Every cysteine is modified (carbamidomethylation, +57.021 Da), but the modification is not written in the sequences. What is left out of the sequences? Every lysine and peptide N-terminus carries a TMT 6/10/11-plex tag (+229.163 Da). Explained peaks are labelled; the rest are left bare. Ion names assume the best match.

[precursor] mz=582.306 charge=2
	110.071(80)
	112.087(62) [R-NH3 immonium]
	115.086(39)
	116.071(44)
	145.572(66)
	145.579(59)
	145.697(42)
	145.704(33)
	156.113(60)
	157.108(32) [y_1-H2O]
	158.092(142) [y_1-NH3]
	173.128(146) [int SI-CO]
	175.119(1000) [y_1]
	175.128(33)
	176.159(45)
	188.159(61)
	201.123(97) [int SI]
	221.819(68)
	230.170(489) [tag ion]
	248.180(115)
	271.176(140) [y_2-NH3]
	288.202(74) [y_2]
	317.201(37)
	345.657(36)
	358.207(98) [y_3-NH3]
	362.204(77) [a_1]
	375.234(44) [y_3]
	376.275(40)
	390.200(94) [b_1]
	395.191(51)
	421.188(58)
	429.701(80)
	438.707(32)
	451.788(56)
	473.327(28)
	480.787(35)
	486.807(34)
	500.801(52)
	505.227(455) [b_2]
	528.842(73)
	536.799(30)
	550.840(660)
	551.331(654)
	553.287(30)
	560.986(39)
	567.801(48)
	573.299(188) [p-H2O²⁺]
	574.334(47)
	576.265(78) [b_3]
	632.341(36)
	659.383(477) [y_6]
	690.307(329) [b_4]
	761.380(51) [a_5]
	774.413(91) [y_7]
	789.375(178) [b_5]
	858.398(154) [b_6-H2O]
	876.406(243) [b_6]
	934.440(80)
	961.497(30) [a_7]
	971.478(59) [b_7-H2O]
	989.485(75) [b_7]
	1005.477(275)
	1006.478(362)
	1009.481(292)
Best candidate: CDANVSIR (firm, 99%)
Modified residues: only the fixed ones | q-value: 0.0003 | Protein match: Aspartyl/glutamyl-tRNA(Asn/Gln) amidotransferase subunit B (gatB, A0A6P1ZJX9) | Protein positions: 194-201 | Organism: Oceanidesulfovibrio marinus | Observed mass: 1162.597 Da | Order not shown by the fragments: none

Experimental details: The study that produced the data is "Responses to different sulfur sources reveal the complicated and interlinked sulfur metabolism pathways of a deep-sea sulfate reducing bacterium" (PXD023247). Source species: Oceanidesulfovibrio marinus. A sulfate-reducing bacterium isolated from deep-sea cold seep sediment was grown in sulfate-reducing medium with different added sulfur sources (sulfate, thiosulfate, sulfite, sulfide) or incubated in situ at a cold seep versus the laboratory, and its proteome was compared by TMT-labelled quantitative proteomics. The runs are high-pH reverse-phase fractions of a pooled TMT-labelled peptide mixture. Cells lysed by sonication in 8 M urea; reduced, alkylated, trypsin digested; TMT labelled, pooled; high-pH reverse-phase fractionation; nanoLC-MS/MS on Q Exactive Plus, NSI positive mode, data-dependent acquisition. Sample details: run type: fraction series; strain: CS1; material: cells. The enzyme used for digestion was trypsin. Peptides were fragmented with HCD and the spectra were recorded on Q Exactive Plus.